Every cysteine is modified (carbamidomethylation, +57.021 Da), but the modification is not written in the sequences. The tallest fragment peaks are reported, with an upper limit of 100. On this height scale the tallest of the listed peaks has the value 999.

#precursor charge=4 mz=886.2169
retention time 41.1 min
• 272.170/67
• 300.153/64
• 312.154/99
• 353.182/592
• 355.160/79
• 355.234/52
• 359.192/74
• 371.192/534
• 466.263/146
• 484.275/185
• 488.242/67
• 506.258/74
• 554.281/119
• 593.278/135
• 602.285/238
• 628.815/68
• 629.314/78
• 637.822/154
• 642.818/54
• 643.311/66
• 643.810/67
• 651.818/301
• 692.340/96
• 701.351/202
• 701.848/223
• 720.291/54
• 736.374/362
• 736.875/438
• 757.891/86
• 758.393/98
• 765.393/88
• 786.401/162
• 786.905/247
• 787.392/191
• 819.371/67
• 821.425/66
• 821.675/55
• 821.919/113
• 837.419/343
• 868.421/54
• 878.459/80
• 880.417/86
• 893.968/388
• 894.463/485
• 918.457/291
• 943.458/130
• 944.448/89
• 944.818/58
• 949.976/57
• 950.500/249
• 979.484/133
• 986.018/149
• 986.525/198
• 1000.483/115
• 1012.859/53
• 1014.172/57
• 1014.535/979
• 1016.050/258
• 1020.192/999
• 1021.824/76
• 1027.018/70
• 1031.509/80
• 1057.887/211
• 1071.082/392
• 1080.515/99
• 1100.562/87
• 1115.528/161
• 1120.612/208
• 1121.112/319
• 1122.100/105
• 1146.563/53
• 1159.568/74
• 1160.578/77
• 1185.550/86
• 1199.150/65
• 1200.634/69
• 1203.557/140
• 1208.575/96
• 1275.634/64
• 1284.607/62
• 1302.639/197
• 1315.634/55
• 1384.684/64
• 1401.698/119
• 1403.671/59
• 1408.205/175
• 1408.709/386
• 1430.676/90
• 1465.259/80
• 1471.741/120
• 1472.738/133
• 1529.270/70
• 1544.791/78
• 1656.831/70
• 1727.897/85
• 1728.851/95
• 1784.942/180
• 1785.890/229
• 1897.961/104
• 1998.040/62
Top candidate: no peptide assigned

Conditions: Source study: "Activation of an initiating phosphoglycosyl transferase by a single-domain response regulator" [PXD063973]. The sample derives from Myxococcus xanthus DK 1622. Enzyme: trypsin. Instrument: Orbitrap Exploris 480 (fragmentation by HCD).